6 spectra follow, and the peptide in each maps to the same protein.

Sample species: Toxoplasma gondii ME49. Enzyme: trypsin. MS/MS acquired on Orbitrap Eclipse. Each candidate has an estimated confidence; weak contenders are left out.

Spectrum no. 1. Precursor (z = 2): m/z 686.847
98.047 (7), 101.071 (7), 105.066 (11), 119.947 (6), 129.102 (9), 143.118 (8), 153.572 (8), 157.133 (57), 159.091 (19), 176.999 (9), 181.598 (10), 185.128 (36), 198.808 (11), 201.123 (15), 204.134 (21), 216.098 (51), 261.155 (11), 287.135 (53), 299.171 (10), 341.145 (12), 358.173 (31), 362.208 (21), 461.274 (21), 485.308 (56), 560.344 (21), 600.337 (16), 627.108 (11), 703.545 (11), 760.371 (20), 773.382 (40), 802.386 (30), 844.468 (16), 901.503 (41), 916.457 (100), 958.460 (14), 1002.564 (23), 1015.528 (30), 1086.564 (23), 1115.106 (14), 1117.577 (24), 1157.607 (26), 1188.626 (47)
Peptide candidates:
1. SQAAVGVC(cam)DPALGK | 99%
Identified fragments: 101.071 imm Q | 129.102 y1-H2O | 157.133 internal AL-CO | 185.128 internal AL | 204.134 y2 | 216.098 b2 | 287.135 b3 | 299.171 internal AAVG | 341.145 b4-NH3 | 358.173 b4 | 485.308 y5 | 600.337 y6 | 760.371 y7 | 916.457 y9 | 1015.528 y10 | 1086.564 y11 | 1157.607 y12

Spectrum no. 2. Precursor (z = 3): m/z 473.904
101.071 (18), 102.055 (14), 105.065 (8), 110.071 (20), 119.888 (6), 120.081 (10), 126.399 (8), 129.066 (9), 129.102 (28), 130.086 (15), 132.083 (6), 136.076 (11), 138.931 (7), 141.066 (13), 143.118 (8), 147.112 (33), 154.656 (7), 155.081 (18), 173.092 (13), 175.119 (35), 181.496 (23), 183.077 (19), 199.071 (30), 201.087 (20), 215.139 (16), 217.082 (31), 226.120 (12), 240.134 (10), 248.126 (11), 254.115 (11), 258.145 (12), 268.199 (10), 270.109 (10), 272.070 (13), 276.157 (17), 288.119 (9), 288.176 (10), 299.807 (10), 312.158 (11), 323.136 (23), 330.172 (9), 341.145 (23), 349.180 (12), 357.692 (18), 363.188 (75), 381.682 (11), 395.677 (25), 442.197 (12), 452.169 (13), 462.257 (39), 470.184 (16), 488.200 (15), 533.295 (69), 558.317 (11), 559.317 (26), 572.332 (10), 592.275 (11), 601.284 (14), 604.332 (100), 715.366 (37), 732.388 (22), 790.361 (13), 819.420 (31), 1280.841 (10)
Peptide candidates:
1. EAASELSQAAVSEK | 99%
Identified fragments: 101.071 imm Q | 102.055 a1 | 129.102 y1-H2O | 130.086 y1-NH3 | 147.112 y1 | 173.092 a2 | 183.077 b2-H2O | 199.071 internal SE-H2O | 201.087 b2 | 217.082 internal SE | 254.115 b3-H2O | 258.145 y2-H2O | 270.109 internal ASE-H2O | 276.157 y2 | 288.119 internal ASE | 341.145 b4-H2O | 357.692 y7-H2O++ | 363.188 y3 | 462.257 y4 | 470.184 b5-H2O | 488.200 b5 | 533.295 y5 | 601.284 b6 | 604.332 y6 | 715.366 y7-NH3 | 732.388 y7 | 819.420 y8

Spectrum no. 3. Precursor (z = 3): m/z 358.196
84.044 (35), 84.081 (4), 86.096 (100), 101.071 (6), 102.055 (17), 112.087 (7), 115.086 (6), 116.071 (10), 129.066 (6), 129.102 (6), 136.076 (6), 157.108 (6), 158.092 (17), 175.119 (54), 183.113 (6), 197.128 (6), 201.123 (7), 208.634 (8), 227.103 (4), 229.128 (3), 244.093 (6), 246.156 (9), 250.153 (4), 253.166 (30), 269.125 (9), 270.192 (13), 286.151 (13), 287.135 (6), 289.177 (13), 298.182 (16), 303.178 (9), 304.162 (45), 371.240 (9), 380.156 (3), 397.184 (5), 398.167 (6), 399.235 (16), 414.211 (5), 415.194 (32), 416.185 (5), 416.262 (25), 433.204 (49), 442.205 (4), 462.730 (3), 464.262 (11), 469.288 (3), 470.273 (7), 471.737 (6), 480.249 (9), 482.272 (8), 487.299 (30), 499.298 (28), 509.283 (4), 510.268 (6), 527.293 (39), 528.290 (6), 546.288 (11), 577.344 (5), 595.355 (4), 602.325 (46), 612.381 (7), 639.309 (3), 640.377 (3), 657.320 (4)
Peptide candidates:
1. LREQLEER | 99%
Identified fragments: 84.044 imm E-H2O | 86.096 imm L/I | 101.071 imm Q | 102.055 imm E | 112.087 imm R-NH3 | 157.108 y1-H2O | 158.092 y1-NH3 | 175.119 y1 | 253.166 b2-NH3 | 270.192 b2 | 286.151 y2-H2O | 287.135 y2-NH3 | 304.162 y2 | 371.240 a3 | 399.235 b3 | 414.211 internal REQ | 415.194 y3-H2O | 433.204 y3 | 471.737 y7-NH3++ | 480.249 y7++ | 499.298 a4 | 509.283 b4-H2O | 510.268 b4-NH3 | 527.293 b4 | 546.288 y4 | 612.381 a5 | 640.377 b5 | 657.320 y5-NH3

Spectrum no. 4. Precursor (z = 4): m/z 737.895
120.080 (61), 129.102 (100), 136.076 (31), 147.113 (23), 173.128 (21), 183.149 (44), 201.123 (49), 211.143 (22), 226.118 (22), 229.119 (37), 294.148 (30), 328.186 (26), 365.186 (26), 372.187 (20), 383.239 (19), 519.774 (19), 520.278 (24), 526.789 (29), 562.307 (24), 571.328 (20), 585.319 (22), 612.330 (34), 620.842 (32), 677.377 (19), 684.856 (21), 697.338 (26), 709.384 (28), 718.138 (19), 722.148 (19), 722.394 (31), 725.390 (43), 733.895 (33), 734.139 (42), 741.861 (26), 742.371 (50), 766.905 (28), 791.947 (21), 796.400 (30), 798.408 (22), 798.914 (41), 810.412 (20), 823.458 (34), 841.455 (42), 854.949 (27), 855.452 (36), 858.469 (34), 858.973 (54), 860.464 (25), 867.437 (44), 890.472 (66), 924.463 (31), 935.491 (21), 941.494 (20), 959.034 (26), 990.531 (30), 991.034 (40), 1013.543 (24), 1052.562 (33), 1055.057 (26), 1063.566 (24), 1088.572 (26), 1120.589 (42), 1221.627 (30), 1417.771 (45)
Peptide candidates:
1. KQDKPIMQSIALLDSLDKNINAFAM(ox)K | 99%
Identified fragments: 120.080 b2-H2O++ | 129.102 y1-H2O | 147.113 y1 | 294.148 y2 | 365.186 y3 | 372.187 b3 | 519.774 b9-H2O++ | 520.278 b9-H2O++ M+1 | 526.789 y9++ | 585.319 b10++ | 612.330 b11-NH3++ | 620.842 b11++ | 677.377 b12++ | 697.338 y6 | 741.861 y13++ | 798.408 y14++ | 798.914 y14++ M+1 | 810.412 y7 | 823.458 b7-H2O | 841.455 b7 | 854.949 y15++ | 855.452 y15++ M+1 | 858.469 y16-CH4SO++ | 858.973 y16-CH4SO++ M+1 | 860.464 y8-CH4SO | 890.472 y16++ | 924.463 y8 | 990.531 y18++ | 991.034 y18++ M+1 | 1052.562 y9

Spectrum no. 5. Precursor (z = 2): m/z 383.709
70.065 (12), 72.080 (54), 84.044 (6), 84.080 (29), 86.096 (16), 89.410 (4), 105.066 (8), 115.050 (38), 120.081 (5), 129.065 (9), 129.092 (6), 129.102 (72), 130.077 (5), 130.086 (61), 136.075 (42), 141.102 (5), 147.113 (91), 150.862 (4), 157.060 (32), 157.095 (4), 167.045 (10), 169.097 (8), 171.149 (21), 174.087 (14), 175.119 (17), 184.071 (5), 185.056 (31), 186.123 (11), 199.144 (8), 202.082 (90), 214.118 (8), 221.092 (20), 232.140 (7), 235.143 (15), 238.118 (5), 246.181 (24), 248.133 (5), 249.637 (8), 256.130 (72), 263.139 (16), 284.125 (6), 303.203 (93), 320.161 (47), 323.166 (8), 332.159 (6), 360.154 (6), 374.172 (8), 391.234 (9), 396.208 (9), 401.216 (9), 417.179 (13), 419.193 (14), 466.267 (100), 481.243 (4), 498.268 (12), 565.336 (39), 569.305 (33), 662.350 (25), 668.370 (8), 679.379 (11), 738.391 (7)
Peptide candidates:
1. SNVYGVK | 99%
Identified fragments: 72.080 imm V | 84.080 imm K-NH3 | 129.102 y1-H2O | 130.086 y1-NH3 | 136.075 imm Y | 147.113 y1 | 157.095 internal GV | 174.087 a2 | 184.071 b2-H2O | 185.056 b2-NH3 | 186.123 internal NV-CO | 202.082 b2 | 214.118 internal NV | 221.092 internal YG | 235.143 internal VY-CO | 246.181 y2 | 263.139 internal VY | 284.125 b3-NH3 | 303.203 y3 | 320.161 internal VYG | 466.267 y4 | 565.336 y5 | 662.350 y6-NH3 | 679.379 y6
Likely interfering peptide: VVAPPER/2 at m/z 384.22, with 175.119 y1 | 199.144 b2 | 401.216 y3 | 498.268 y4 | 569.305 y5 | 668.370 y6

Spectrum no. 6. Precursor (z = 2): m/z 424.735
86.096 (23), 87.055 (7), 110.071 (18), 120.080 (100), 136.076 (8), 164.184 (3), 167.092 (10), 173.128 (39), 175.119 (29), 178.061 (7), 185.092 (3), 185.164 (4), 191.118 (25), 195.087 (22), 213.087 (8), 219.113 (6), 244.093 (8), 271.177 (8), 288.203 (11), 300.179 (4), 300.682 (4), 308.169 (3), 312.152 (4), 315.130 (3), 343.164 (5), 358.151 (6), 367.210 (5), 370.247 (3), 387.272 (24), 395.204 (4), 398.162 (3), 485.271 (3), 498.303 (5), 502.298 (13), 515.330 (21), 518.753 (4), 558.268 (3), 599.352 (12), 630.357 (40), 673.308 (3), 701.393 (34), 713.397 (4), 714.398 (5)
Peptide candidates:
1. FADQVLR | 99%
Identified fragments: 86.096 imm L/I | 120.080 imm F | 175.119 y1 | 191.118 a2 | 219.113 b2 | 244.093 internal DQ | 271.177 y2-NH3 | 288.203 y2 | 315.130 internal ADQ | 370.247 y3-NH3 | 387.272 y3 | 498.303 y4-NH3 | 515.330 y4 | 630.357 y5 | 701.393 y6

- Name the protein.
  Nucleolar protein 56 (TGME49_247470, A0A125YGZ7).

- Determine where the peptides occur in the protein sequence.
  SQAAVGVCDPALGK (106-119), KQDKPIMQSIALLDSLDKNINAFAMK (179-204), FADQVLR (285-291), SNVYGVK (419-425), LREQLEER (426-433), EAASELSQAAVSEK (452-465).

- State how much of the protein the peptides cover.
  The covered part amounts to 76 of 536 residues (14%).